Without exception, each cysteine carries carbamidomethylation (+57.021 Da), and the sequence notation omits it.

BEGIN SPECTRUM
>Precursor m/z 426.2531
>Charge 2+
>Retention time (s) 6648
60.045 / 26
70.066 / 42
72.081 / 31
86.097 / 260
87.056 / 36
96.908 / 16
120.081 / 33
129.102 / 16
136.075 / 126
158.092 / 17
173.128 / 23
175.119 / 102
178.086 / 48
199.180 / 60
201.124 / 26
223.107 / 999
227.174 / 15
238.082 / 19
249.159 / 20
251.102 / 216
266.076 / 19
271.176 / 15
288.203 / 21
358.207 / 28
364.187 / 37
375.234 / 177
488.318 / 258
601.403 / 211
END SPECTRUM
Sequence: SYLISIR
Probability: 99%
PTMs: none | Molecular formula: C39H66N10O11 | Calculated monoisotopic mass: 850.4913 Da | Error: +0.5 ppm | Cleavages seen: 5 of 6 | Precursor neutral mass: 850.492 Da
Fragment assignments: 60.045 -> a1, 86.097 -> imm. L/I, 136.075 -> imm. Y, 158.092 -> y1-NH3, 173.128 -> IS-CO internal, 175.119 -> y1, 199.180 -> LI-CO internal, 201.124 -> IS internal, 223.107 -> a2, 227.174 -> LI internal, 251.102 -> b2, 271.176 -> y2-NH3, 288.203 -> y2, 358.207 -> y3-NH3, 364.187 -> b3, 375.234 -> y3, 488.318 -> y4, 601.403 -> y5

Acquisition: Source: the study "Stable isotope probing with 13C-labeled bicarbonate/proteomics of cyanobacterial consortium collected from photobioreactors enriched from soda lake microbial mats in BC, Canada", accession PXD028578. Experimental condition: organism: cyanobacterial consortium (Candidatus Phormidium alkaliphilum with heterotrophic bacteria); material: cell pellet; treatment: 13C-bicarbonate (2% 13C); setting: stirred photobioreactor, 16:8 h light:dark. Proteolytic enzyme: trypsin. Fragment spectra were generated by HCD and measured on Q Exactive.